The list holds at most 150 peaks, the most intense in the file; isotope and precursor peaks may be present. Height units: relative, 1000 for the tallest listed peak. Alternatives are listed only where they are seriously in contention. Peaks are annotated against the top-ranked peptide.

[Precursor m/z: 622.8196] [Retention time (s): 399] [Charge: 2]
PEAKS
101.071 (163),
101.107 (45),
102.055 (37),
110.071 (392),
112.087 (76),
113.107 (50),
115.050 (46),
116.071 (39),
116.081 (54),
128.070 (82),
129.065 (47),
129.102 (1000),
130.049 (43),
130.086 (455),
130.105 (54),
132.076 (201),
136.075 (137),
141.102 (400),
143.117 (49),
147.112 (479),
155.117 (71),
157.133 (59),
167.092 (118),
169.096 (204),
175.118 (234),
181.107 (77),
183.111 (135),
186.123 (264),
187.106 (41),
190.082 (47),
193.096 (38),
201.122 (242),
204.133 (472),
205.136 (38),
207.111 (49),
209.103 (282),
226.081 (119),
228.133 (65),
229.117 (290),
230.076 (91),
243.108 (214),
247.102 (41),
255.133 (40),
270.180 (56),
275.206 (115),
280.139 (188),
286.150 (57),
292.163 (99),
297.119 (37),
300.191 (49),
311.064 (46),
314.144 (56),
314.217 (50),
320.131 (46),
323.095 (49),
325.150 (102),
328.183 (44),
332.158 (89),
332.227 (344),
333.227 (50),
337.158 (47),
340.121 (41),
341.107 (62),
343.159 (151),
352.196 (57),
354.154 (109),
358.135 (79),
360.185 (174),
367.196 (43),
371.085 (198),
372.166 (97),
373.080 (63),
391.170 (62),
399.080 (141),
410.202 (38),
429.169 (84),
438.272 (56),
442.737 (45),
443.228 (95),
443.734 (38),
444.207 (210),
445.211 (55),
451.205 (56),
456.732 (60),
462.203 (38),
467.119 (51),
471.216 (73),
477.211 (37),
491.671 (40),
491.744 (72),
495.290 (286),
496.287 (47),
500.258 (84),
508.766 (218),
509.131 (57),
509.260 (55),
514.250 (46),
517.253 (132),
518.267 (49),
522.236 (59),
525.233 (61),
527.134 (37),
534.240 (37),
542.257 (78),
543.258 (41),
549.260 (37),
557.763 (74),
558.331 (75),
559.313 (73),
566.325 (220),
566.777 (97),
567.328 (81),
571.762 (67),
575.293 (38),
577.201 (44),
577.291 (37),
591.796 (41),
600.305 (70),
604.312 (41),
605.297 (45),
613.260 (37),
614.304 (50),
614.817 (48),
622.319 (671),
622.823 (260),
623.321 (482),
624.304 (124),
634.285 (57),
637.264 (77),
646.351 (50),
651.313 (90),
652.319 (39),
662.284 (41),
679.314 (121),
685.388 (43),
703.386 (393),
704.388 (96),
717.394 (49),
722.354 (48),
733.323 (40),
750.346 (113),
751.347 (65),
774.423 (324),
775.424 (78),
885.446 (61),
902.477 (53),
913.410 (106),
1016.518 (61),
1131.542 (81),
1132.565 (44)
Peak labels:
- y1, 147.112
- y2, 332.227
- y3, 495.290
- y4, 566.325
- y5, 703.386
- y5(2+), 352.196
- y6, 774.423
- y7, 902.477
- y8, 1016.518
- y8(2+), 508.766
- y9, 1131.542
- b2, 229.117
- b3, 343.159
- b4, 471.216
- b5, 542.257
- b6, 679.314
- b7, 750.346
- b8, 913.410
- y1-H2O, 129.102
- y1-NH3, 130.086
- y2-H2O, 314.217
- y7-NH3, 885.446
- y7-NH3(2+), 443.228
- y8-NH3(2+), 500.258
- y9-NH3(2+), 557.763
- b3-H2O, 325.150
- b5-NH3, 525.233
- b6-NH3, 662.284
- b7-NH3, 733.323
- a2, 201.122
- a6, 651.313
- a7, 722.354
- precursor-NH3(2+), 614.304
- precursor(2+), 622.823
- int. AHA, 280.139
- int. NQA, 314.144
- int. QAH, 337.158
- int. DNQ, 358.135
- int. HAY, 372.166
- int. DNQA, 429.169
- int. NQAH, 451.205
- imm(Q), 101.071
- imm(K), 101.107
- imm(H), 110.071
- imm(Y), 136.075
- y1-H2O M+1, 130.105
- y2 M+1, 333.227
- y7-NH3(2+) M+1, 443.734
- b5 M+1, 543.258
- y4 M+1, 567.328
- a6 M+1, 652.319
- y5 M+1, 704.388
- b7 M+1, 751.347
- y6 M+1, 775.424
ID: LDNQAHAYK[+57.0215]K
Confidence: likely
Runners-up: nothing close
Observed mass: 1243.625 Da

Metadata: Protease used: trypsin. These are HCD spectra acquired on Q Exactive HF.